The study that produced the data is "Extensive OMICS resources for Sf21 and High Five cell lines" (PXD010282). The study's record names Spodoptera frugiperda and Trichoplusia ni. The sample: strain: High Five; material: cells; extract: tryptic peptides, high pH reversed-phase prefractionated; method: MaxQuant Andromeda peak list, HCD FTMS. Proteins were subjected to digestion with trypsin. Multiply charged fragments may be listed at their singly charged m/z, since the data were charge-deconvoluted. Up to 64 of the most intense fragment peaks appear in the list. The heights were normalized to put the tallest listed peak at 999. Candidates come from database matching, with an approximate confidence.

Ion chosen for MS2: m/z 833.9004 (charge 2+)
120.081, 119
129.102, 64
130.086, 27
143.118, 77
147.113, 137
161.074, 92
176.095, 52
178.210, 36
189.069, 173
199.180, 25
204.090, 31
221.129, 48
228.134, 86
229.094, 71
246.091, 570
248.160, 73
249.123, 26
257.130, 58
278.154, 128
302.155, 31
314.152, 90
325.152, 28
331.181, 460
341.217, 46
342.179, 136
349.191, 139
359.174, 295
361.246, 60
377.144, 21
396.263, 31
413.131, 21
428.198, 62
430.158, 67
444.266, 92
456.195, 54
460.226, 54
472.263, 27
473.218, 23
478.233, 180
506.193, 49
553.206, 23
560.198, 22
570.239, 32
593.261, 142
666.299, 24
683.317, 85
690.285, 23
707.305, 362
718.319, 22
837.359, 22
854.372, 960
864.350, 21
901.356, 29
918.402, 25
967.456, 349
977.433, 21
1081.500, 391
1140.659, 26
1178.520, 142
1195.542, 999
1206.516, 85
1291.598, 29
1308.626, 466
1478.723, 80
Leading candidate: GMGLINNIFNDEAMK
ID confidence: 99%
Calculated monoisotopic mass: 1665.7855 Da
Intensity explained: 85%
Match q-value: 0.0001
Species: Trichoplusia ni
Neutral mass: 1665.786 Da
Fragment ions:
imm(F)	120.08
y1-H2O	129.10
y1-NH3	130.09
y1	147.11
a2	161.07
b2	189.07
internal IN	228.13
internal NN	229.09
b3	246.09
y2	278.15
internal MGL	302.16
y3-H2O	331.18
internal LIN	341.22
internal INN	342.18
y3	349.19
b4	359.17
internal FND	377.14
internal NDEA	430.16
a5	444.27
y4-H2O	460.23
b5	472.26
y4	478.23
y5	593.26
b7-NH3	683.32
y6	707.31
y7	854.37
y8	967.46
y9	1081.50
y10-NH3	1178.52
y10	1195.54
y11-NH3	1291.60
y11	1308.63
y13	1478.72